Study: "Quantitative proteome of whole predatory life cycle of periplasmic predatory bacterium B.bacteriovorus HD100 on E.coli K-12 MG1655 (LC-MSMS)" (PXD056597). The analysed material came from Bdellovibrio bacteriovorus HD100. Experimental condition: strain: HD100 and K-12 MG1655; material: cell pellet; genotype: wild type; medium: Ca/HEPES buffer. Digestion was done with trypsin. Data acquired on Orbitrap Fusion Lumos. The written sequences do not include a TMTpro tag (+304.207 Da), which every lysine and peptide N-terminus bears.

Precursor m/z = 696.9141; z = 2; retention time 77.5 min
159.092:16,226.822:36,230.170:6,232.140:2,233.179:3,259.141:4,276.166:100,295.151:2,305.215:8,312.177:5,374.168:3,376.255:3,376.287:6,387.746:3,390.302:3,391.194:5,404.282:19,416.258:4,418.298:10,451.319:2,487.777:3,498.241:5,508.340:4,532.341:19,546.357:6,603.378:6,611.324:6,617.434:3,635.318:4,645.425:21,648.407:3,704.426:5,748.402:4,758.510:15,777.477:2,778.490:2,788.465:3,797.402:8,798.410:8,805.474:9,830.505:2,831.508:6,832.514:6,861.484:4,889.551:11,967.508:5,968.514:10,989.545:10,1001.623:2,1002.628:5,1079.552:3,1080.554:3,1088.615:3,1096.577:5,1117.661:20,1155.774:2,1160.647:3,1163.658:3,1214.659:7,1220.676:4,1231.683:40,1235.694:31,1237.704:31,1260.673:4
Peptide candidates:
#1 VQIIMLDTR | firm
Mods: only the fixed ones
Elemental formula: C55[13C]7H110N14[15N]2O17S
Mass error: +0.4 ppm
Explained intensity: 44%
Backbone bonds with an ion: 7 of 8
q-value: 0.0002
Taxon: Bdellovibrio bacteriovorus
Precursor neutral mass: 1391.814 Da
Order not fixed by the main ion series: T8-R9
Annotation: 276.17 (y(2)), 391.19 (y(3)), 635.32 (y(5)), 748.40 (y(6)), 861.48 (y(7)), 989.55 (y(8)), 404.28 (b(1)), 532.34 (b(2)), 645.43 (b(3)), 758.51 (b(4)), 889.55 (b(5)), 1002.63 (b(6)), 1117.66 (b(7)), 259.14 (y(2)-17), 374.17 (y(3)-17), 376.29 (a(1)), 617.43 (a(3)), 305.22 (whole tag)
Another precursor seems to contribute: IQTGTWQGIWLGEHR [z=3] - 312.18 (y(2)), 498.24 (y(4)), 546.36 (b(2)), 611.32 (y(5)), 704.43 (b(4)), 797.40 (y(6)), 805.47 (b(5)), 967.51 (y(8))